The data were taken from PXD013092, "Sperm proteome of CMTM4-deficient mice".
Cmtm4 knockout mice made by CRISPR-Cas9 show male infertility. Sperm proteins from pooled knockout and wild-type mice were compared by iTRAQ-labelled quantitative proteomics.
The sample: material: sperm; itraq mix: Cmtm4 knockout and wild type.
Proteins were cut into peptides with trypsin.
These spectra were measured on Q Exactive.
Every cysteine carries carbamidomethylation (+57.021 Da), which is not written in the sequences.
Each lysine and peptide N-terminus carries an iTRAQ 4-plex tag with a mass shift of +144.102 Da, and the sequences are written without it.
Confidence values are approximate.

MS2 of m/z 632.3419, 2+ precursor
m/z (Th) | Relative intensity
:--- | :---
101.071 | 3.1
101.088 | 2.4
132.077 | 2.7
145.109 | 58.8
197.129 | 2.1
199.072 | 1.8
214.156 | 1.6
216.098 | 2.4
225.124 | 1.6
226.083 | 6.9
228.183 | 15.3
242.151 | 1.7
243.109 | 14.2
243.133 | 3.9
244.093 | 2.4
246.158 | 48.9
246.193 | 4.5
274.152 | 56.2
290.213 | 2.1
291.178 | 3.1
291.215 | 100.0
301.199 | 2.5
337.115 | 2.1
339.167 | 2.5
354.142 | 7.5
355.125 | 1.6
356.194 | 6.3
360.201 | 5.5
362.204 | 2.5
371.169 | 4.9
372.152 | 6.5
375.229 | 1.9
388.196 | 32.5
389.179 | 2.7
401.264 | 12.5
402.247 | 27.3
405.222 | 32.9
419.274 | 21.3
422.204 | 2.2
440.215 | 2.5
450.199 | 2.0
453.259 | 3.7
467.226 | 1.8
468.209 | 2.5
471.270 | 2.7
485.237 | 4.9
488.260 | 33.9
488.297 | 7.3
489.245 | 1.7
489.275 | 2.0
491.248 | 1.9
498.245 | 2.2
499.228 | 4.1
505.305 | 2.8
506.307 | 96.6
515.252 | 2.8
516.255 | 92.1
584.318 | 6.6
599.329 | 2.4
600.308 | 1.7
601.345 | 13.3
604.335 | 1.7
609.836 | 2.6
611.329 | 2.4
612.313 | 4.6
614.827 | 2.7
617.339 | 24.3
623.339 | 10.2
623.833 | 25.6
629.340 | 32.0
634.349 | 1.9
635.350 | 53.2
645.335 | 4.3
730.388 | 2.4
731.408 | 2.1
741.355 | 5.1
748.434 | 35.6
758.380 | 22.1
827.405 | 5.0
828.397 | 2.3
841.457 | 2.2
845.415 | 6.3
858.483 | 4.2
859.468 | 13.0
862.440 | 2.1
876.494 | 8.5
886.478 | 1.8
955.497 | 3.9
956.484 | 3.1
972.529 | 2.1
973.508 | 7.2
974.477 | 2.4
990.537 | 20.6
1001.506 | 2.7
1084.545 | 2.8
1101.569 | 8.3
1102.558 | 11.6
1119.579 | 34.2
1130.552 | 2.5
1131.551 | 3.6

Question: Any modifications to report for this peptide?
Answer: None to report.

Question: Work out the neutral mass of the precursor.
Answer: In daltons, 1262.669, from (m/z − 1.00728) × 2.

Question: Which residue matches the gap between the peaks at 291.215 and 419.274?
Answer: The interval measures 128.059 and matches glutamine (Q), residue mass 128.059.

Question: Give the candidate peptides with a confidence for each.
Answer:
1. ENQLESQK | 0.99

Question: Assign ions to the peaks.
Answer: 291.215: y1; 419.274: y2; 506.307: y3; 635.350: y4; 748.434: y5; 876.494: y6; 990.537: y7; 274.152: b1; 388.196: b2; 516.255: b3; 629.340: b4; 758.380: b5; 845.415: b6; 401.264: y2-H2O; 402.247: y2-NH3; 488.297: y3-H2O; 489.275: y3-NH3; 617.339: y4-H2O; 731.408: y5-NH3; 858.483: y6-H2O; 859.468: y6-NH3; 972.529: y7-H2O; 973.508: y7-NH3; 371.169: b2-NH3; 498.245: b3-H2O; 499.228: b3-NH3; 611.329: b4-H2O; 612.313: b4-NH3; 741.355: b5-NH3; 827.405: b6-H2O; 246.158: a1; 360.201: a2; 488.260: a3; 601.345: a4; 730.388: a5; 623.339: precursor-H2O++; 623.833: precursor-NH3++; 214.156: int. QL-CO; 216.098: int. SQ; 225.124: int. LE-H2O; 242.151: int. QL; 243.109: int. NQ; 243.133: int. LE; 356.194: int. NQL; 485.237: int. NQLE; 101.071: imm. Q; 145.109: tag ion

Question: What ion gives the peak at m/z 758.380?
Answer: The m/z 758.380 peak is b5, meaning the first 5 residues (ENQLE), charge 1+.

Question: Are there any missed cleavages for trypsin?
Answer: None.